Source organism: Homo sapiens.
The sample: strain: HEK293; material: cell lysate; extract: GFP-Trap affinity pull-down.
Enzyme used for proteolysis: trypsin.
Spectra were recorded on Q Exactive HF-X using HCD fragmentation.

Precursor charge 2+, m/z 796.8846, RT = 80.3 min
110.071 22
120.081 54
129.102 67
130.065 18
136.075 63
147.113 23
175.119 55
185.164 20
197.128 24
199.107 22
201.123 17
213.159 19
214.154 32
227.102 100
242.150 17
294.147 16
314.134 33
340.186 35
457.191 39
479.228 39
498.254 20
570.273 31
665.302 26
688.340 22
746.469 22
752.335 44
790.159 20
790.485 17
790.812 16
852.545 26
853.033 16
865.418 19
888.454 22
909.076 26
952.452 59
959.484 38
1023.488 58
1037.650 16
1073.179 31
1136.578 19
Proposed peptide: [Acetyl]-TSPEIASLSWGQM[Oxidation]K
Conf.: 99%
Competing matches: none in contention
Modifications: acetylation on the N-terminus and oxidation on M13
Elemental formula: C69H109N17O24S
Calculated mass: 1591.7552 Da
Error: -0.4 ppm
From protein: Mth938 domain-containing protein (AAMDC, Q9H7C9)
Protein positions: 2-15
Taxon: Homo sapiens
Observed mass: 1591.755 Da
Residues the ladder does not order: T1-E4, G11-Q12
Fragment matches:
y(1)-H2O	129.102
y(1)	147.113
y(2)	294.147
internal SPE	314.134
internal PEI	340.186
b(4)	457.191
y(4)	479.228
internal PEIAS	498.254
b(5)	570.273
y(5)	665.302
y(6)-CH4SO	688.340
y(6)	752.335
y(7)	865.418
y(8)-CH4SO	888.454
y(8)	952.452
y(9)-CH4SO	959.484
y(9)	1023.488
y(10)	1136.578